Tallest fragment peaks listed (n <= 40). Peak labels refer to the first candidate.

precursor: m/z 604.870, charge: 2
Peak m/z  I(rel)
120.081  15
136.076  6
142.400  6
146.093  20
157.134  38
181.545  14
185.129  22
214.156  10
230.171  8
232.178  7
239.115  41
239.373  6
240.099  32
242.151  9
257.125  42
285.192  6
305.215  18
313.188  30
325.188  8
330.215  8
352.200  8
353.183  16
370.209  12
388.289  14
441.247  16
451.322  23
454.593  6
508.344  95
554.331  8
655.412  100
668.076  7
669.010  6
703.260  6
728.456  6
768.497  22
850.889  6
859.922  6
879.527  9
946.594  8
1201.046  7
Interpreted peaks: 120.081 immonium F, 157.134 a2, 185.129 b2, 214.156 int(IQ-CO), 242.151 int(IQ), 257.125 int(QQ), 285.192 a3, 305.215 intact tag, 313.188 b3, 370.209 int(IQQ), 441.247 b4, 451.322 y1, 508.344 y2, 554.331 b5, 655.412 y3, 768.497 y4, 879.527 y5-NH3
Peptide: AIQQLFGK(tmtpro) (confident)
Formula: C50[13C]7H94N12[15N]2O14 | Calculated monoisotopic mass: 1207.7249 Da | Cleavages seen: 6 of 7 | Protein's organism: Mus musculus

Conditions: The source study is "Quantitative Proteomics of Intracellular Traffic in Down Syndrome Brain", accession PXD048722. The sample analysed here came from Mus musculus. Recorded for this sample: strain: Ts65Dn x B6C3F1 offspring; material: cerebral cortex synaptic fraction; extract: Triton-insoluble synaptic fraction. enzyme=trypsin. Measurements were performed with Orbitrap Fusion as the instrument.